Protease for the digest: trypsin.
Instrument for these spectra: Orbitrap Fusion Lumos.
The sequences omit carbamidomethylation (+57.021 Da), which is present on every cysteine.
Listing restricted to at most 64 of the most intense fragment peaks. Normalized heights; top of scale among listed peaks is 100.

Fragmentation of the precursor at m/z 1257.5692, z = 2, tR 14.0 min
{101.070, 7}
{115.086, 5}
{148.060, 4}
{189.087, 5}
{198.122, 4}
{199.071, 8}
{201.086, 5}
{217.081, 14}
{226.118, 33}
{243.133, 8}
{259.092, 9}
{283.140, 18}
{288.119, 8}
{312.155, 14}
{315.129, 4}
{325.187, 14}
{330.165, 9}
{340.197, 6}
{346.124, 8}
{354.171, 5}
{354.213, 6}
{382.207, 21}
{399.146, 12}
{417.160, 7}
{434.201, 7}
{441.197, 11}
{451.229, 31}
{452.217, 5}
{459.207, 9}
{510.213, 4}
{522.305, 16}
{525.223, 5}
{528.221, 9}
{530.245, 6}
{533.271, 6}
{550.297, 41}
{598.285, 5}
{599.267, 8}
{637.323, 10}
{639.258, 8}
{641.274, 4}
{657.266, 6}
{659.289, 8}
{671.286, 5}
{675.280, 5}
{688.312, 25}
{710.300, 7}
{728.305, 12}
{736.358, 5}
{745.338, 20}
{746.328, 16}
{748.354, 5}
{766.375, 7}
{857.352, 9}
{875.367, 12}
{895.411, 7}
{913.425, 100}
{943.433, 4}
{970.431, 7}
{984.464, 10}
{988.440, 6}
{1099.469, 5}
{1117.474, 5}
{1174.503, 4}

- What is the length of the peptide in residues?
  Number of residues: 24.

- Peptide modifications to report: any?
  The answer is no.

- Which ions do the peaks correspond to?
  {"y1 +E": 148.060, "y6": 688.312, "y7 +G": 745.338, "y9 +PA": 913.425, "y10 +A": 984.464, "y11 +D": 1099.469, "b2 +ES": 217.081, "b3 +L": 330.165, "b4 +E": 459.207, "b6 +SE": 675.280, "b7 +A": 746.328, "b8 +E": 875.367, "b9 +L": 988.440, "b10 +E": 1117.474, "b11 +G": 1174.503, "y2-H2O": 259.092, "y3-H2O": 346.124, "y6-NH3": 671.286, "y9-H2O": 895.411, "b2-H2O": 199.071, "b3-H2O": 312.155, "b4-H2O": 441.197, "b5-H2O": 528.221, "b6-H2O": 657.266, "b7-H2O": 728.305, "b8-H2O": 857.352, "b9-H2O": 970.431, "a2": 189.087, "internal PQ-CO": 198.122, "internal EA": 201.086, "internal PQ": 226.118, "internal LE": 243.133, "internal GPQ": 283.140, "internal SEA": 288.119, "internal QDA": 315.129, "internal PQV": 325.187, "internal GPQV": 382.207, "internal ESEA": 417.160, "internal PAGPQ": 451.229, "internal PAGPQV": 550.297, "imm(Q)": 101.070}

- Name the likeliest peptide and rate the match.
  ESLESEAELEGLQDAPAGPQVSEE
Posterior probability: 0.99

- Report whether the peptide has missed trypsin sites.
  It has none.